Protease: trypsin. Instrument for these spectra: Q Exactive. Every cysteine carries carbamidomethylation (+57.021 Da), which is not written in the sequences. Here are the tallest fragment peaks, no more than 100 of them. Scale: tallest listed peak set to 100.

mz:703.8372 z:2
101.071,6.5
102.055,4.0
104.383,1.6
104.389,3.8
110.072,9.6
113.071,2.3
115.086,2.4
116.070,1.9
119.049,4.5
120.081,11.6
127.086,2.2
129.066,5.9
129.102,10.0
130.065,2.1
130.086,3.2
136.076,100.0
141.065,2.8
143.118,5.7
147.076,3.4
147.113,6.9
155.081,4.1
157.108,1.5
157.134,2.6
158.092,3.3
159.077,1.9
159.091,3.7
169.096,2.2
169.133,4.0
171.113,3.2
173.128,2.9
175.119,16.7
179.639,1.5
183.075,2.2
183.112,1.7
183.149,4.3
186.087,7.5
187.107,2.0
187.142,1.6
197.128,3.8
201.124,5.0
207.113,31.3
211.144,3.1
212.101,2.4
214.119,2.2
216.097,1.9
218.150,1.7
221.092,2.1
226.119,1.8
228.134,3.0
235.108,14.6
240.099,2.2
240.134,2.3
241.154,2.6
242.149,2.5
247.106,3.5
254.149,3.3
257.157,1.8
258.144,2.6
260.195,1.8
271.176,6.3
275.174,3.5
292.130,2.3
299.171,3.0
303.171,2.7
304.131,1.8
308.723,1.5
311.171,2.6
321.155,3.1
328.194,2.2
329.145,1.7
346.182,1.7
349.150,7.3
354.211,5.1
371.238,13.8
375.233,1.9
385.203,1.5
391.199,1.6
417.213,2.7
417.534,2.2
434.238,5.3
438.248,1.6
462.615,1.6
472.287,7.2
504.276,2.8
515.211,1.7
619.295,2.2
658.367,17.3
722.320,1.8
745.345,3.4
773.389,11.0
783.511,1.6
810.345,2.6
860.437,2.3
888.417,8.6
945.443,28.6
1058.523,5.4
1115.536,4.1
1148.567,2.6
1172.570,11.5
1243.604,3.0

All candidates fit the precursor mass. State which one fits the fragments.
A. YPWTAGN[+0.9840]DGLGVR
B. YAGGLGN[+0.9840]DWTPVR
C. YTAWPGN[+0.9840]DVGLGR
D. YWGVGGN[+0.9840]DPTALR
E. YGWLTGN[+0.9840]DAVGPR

B, which is YAGGLGN[+0.9840]DWTPVR. The matched b and y ions number 3 for A, 14 for B, 3 for C, 2 for D and 3 for E.

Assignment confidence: confident, 99%
Annotation: 136.076 -> imm(Y); 207.113 -> a2; 945.443 -> y8; 658.367 -> y5; 175.119 -> y1; 235.108 -> b2; 371.238 -> y3; 1172.570 -> y11; 773.389 -> y6; 888.417 -> y7; 186.087 -> int. AGG; 349.150 -> b4; 472.287 -> y4; 101.071 -> int. AG-CO; 129.066 -> int. AG; 143.118 -> int. GL-CO; 1058.523 -> y9; 354.211 -> y3-NH3; 1115.536 -> y10; 169.133 -> int. PV-CO; 197.128 -> int. PV; 159.091 -> imm(W); 158.092 -> y1-NH3; 171.113 -> int. GL; 321.155 -> a4; 1243.604 -> y12; 299.171 -> int. AGGL; 228.134 -> int. GGL; 292.130 -> b3; 257.157 -> y2-NH3; 157.108 -> y1-H2O